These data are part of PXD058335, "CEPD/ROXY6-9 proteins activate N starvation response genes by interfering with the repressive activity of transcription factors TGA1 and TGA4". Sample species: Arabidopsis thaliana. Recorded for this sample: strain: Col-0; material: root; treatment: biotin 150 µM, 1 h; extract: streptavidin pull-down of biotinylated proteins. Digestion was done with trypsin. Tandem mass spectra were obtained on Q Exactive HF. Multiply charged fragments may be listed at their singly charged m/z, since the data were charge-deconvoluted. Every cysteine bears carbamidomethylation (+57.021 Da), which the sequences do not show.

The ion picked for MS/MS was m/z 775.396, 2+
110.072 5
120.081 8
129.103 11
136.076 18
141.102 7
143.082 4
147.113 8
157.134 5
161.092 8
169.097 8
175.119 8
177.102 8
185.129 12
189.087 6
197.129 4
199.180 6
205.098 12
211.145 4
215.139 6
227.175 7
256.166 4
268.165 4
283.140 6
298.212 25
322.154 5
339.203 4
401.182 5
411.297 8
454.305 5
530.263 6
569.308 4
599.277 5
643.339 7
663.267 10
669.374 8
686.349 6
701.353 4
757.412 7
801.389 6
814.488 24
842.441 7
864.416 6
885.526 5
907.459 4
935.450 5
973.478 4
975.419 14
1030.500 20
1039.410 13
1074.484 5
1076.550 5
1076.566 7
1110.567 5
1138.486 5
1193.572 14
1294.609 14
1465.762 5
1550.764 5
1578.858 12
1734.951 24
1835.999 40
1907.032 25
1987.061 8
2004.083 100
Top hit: AAITYGMAQLGYYK
Assignment confidence: 0.90
Monoisotopic mass: 1548.7647 Da
Intensity explained: 18%
Measured neutral mass: 1548.777 Da
Order taken from the database: A8-Q9, G11-Y13
Ion assignments: 129.103 y1-H2O, 136.076 immonium Y, 143.082 b2, 147.113 y1, 256.166 b3, 339.203 b4-H2O, 530.263 y4, 643.339 y5, 842.441 y7, 973.478 y8, 1030.500 y9, 1193.572 y10, 1294.609 y11